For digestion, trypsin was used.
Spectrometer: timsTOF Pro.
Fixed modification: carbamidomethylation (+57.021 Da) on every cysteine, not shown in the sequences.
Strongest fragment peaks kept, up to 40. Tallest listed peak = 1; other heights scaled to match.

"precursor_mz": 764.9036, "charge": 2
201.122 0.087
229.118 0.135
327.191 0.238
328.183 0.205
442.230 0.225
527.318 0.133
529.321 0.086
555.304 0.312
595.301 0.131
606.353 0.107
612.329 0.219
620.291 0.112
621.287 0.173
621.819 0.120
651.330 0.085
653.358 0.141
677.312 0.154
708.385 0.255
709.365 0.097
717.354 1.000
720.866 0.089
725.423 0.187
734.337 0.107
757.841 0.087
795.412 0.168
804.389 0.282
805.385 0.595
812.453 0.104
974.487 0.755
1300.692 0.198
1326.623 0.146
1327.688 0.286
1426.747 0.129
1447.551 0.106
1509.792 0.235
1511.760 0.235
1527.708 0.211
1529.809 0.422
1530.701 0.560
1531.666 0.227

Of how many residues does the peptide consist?
15 residues in total.

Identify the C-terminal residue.
Lysine [K].

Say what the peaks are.
201.12  a2
229.12  b2
328.18  b3
442.23  b4
527.32  a5
555.30  b5
595.30  b6-NH3
612.33  b6
708.39  b7-NH3
717.35  y7
725.42  b7
795.41  b8-NH3
804.39  y8
812.45  b8
974.49  y10
1300.69  y13

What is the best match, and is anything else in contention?
DLVNLGLSPGPDFGK - 0.99

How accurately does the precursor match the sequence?
m/z (calc) = 764.9039; error = -0.4 ppm.

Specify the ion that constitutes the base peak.
The ion observed at m/z 717.354 is y7. It represents the last 7 residues (PGPDFGK), charge 1+.